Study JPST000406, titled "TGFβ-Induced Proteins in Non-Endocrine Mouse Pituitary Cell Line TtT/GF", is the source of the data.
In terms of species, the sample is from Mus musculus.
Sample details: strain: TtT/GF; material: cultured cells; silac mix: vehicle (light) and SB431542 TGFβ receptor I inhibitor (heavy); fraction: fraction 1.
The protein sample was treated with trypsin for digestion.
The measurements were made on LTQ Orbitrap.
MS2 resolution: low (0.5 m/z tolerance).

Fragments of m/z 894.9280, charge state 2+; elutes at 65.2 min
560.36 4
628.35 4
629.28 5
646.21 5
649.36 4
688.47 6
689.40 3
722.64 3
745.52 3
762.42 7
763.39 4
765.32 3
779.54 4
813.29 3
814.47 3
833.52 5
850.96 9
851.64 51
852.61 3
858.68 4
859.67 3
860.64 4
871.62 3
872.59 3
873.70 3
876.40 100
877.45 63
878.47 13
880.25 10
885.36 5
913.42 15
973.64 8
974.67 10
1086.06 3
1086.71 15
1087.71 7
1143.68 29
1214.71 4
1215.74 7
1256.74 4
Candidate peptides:
* TDSNDLGPLPPGWEER[Label:13C(6)] [90%]
Modified residues: a heavy SILAC label on R16
Precursor error: -0.4 ppm
Matched intensity: 59%
Cleavages seen: 5 of 15
Species: Mus musculus
Observed mass: 1787.841 Da
Order not fixed by the main ion series: T1-D5, P8-L9, P11-R16
Ions assigned: 779.54: y6; 876.40: y7; 1086.71: y9; 1143.68: y10; 1256.74: y11; 646.21: b6; 913.42: b9; 762.42: y6-NH3; 628.35: b6-H2O; 629.28: b6-NH3; 763.39: y6-NH3 13C; 877.45: y7 13C; 1087.71: y9 13C